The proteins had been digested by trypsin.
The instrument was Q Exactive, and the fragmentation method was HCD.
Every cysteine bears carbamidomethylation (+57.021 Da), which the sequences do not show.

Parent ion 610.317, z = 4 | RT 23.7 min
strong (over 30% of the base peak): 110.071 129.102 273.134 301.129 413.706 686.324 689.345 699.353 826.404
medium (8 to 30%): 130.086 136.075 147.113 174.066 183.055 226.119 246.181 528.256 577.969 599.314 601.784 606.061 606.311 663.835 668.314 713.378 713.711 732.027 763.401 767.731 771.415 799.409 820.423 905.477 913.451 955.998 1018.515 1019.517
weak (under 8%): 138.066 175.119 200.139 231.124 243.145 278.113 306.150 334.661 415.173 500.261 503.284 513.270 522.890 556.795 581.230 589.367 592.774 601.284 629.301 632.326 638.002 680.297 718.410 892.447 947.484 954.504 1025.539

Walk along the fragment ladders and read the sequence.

Precursor m/z = 610.317, charge = 4+, neutral mass = 2437.239 Da.

y series read C-terminus first; origin at water plus a proton (19.018):
y1 147.113: +128.095 = K
y2 246.181: +99.068 = V
y4 503.284: +257.103 = a gap consistent with A + W, or C(+57.02) + P, or E + Q
y5 632.326: +129.042 = E
y6 689.345: +57.019 = G
y7 826.404: +137.059 = H
y8 954.504: +128.100 = K
y9 1025.539: +71.035 = A
Taking the last y ion from MH+ leaves 1412.71 = residues left unassigned

b series | from N-terminus | start H+ (1.007):
b2 301.129: +300.122 = a gap consistent with H + Y, or N + W
b? 415.173: +114.044 = possibly N, or G + G
b? 528.256: +113.083 = L/I
b? 629.301: +101.045 = T
b? 686.324: +57.023 = G
b? 799.409: +113.085 = L/I
b? 913.451: +114.042 = N

From b 913.451, y 1025.539 and the neutral mass: 500.26 = residues left unassigned

What the steps support is {300.122}{114.044}LTGLN{500.26}AKHGE{257.103}VK; they leave the rest open. Any L could be I.

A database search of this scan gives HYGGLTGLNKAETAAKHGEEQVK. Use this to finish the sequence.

300.122 = HY (calculated 300.122)
114.044 = GG (calculated 114.043)
500.26 = KAETA (calculated 500.259)
257.103 = EQ (calculated 257.101)
Peptide mass: 2437.235 Da (calculated).

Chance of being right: 99%
Annotated peaks: 147.11 is y1, 246.18 is y2, 503.28 is y4, 632.33 is y5, 689.35 is y6, 826.40 is y7, 413.71 is y7²⁺, 954.50 is y8, 1025.54 is y9, 513.27 is y9²⁺, 599.31 is y11²⁺, 663.84 is y12²⁺, 699.35 is y13²⁺, 763.40 is y14²⁺, 820.42 is y15²⁺, 905.48 is y17²⁺, 956.00 is y18²⁺, 713.38 is y21³⁺, 767.73 is y22³⁺, 301.13 is b2, 415.17 is b4, 528.26 is b5, 629.30 is b6, 686.32 is b7, 799.41 is b8, 913.45 is b9, 556.80 is b11²⁺, 129.10 is y1-H2O, 130.09 is y1-NH3, 947.48 is y18-NH3²⁺, 306.15 is b6-H2O²⁺, 668.31 is b7-H2O, 334.66 is b7-H2O²⁺, 273.13 is a2, 500.26 is a5, 771.42 is a8, 606.06 is parent-NH3⁴⁺, 200.14 is internal-KA, 243.15 is internal-NK, 278.11 is internal-YGG, 110.07 is imm H, 136.08 is imm Y, 606.31 is parent-NH3⁴⁺+i, 713.71 is y21³⁺+i